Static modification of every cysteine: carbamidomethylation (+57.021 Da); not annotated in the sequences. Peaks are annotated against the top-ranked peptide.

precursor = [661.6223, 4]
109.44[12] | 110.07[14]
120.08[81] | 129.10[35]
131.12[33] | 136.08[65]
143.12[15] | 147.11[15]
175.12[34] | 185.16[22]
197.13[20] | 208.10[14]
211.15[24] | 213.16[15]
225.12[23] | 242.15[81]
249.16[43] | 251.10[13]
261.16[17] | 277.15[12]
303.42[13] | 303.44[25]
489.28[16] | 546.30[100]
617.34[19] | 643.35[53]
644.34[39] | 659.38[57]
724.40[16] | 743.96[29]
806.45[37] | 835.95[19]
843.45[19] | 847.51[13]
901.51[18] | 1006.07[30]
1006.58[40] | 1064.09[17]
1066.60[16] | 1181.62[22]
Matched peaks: 175.12 is y1; 489.28 is y4; 546.30 is y5; 659.38 is y6; 806.45 is y7; 1066.60 is y9; 1181.62 is y10; 1006.07 is y17^2; 242.15 is b2; 843.45 is b7; 835.95 is y14-NH3^2; 225.12 is b2-NH3; 211.15 is PI internal; 249.16 is LY-CO internal; 261.16 is FL internal; 277.15 is LY internal; 110.07 is immonium H; 120.08 is immonium F; 136.08 is immonium Y; 1006.58 is y17^2 isotope
Sequence: IQLYDPILQIHKDFLFLGTNVR, probability 90%
Molecular formula: C125H195N31O32
Precursor error: +0.6 ppm
Bond coverage: 10 of 21
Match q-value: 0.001
Precursor neutral mass: 2642.460 Da
Order not shown by the fragments: I1-Q2, L3-D5, P6-I7, L8-K12, F14-L15, T19-V21

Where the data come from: Cleaved with trypsin. Tandem mass spectra were obtained on Q Exactive HF-X.